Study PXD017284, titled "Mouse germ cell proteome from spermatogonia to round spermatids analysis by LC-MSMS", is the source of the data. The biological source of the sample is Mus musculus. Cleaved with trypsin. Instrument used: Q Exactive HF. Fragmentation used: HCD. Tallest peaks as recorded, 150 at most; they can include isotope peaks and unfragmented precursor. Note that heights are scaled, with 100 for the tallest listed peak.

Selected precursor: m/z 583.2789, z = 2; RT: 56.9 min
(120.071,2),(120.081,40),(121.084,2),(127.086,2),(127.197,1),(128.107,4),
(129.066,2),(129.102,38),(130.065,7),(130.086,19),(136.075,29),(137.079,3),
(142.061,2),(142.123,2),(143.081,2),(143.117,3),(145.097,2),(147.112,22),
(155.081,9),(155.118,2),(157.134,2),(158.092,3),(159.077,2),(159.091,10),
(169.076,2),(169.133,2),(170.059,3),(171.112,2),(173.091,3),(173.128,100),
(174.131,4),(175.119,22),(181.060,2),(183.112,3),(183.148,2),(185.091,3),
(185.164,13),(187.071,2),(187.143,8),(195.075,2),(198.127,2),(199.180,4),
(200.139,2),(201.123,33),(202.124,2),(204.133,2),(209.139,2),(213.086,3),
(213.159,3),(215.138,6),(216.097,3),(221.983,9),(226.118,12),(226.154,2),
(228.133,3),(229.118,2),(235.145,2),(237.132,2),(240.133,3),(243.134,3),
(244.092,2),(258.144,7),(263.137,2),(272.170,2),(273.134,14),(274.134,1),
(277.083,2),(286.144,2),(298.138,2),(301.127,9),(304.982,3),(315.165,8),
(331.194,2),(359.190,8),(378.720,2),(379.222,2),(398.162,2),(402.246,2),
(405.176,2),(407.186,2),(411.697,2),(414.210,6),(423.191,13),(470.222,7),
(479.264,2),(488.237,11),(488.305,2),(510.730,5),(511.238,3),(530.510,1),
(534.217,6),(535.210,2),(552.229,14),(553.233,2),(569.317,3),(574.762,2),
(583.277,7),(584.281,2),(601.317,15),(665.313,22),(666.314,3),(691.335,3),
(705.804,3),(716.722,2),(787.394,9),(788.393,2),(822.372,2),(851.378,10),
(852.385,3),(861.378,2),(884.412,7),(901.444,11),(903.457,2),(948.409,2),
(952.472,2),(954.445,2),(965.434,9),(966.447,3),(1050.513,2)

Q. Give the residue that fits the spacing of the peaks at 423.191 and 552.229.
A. It works out to 129.038, which fits glutamate (E) (residue mass 129.043).

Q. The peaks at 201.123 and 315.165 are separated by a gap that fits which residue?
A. Observed difference: 114.042. Matching residue: asparagine (N). Residue mass: 114.043.

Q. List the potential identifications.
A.
#1 SLNWLEM(ox)EK | near certain

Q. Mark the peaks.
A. 147.11 (y1), 423.19 (y3), 552.23 (y4), 665.31 (y5), 965.43 (y7), 201.12 (b2), 315.17 (b3), 129.10 (y1-H2O), 130.09 (y1-NH3), 258.14 (y2-H2O), 359.19 (y3-CH4SO), 405.18 (y3-H2O), 534.22 (y4-H2O), 535.21 (y4-NH3), 601.32 (y5-CH4SO), 787.39 (y6-CH4SO), 901.44 (y7-CH4SO), 948.41 (y7-NH3), 183.11 (b2-H2O), 298.14 (b3-NH3), 173.13 (a2), 574.76 (precursor-NH3++), 583.28 (precursor++), 414.21 (LNW internal), 159.09 (immonium W), 174.13 (a2 13C), 202.12 (b2 13C), 553.23 (y4 13C), 666.31 (y5 13C), 788.39 (y6-CH4SO 13C)